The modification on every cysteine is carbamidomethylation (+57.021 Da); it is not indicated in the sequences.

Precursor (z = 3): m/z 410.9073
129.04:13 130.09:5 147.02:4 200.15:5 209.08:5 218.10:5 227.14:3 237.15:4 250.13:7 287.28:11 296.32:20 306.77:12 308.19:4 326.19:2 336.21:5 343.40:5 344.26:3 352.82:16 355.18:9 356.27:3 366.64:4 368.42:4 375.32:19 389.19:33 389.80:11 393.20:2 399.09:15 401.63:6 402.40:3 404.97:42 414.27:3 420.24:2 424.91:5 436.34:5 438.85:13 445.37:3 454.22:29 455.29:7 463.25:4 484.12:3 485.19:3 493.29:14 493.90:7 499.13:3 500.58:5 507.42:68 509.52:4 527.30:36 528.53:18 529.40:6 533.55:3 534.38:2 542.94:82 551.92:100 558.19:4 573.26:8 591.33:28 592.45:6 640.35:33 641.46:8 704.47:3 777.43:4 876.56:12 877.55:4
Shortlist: {"GREAILHVHAK": "firm, 99%"}
PTMs: none
Calculated monoisotopic mass: 1229.6993 Da
Explained intensity: 60%
Backbone bonds with an ion: 7 of 10
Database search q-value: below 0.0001
Organism: Staphylococcus aureus
Measured neutral mass: 1229.700 Da
Matched peaks: 147.02 = y1, 218.10 = y2, 355.18 = y3, 454.22 = y4, 591.33 = y5, 296.32 = y5²⁺, 704.47 = y6, 352.82 = y6²⁺, 414.27 = b4, 527.30 = b5, 640.35 = b6, 777.43 = b7, 389.19 = b7²⁺, 876.56 = b8, 438.85 = b8²⁺, 507.42 = b9²⁺, 542.94 = b10²⁺, 129.04 = y1-H2O, 200.15 = y2-H2O, 404.97 = prec-H2O³⁺, 356.27 = y3 13C, 455.29 = y4 13C, 592.45 = y5 13C, 641.46 = b6 13C, 877.55 = b8 13C

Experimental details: Sample species: Staphylococcus aureus subsp. aureus str. Newman. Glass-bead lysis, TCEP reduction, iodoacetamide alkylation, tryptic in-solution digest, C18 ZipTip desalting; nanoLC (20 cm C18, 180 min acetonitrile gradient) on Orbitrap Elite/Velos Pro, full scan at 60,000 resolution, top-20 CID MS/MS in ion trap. Conditions of this sample: strain: Newman; material: cells; medium: chemically defined medium without methionine; treatment: methionine addition after methionine deprivation; dose: 10 mM methionine; time: 240 min after methionine addition; method: Orbitrap Elite, label-free. Cleavage enzyme: trypsin. Peptide fragmentation: CID. Fragment masses are of low resolution, good to about 0.5 m/z.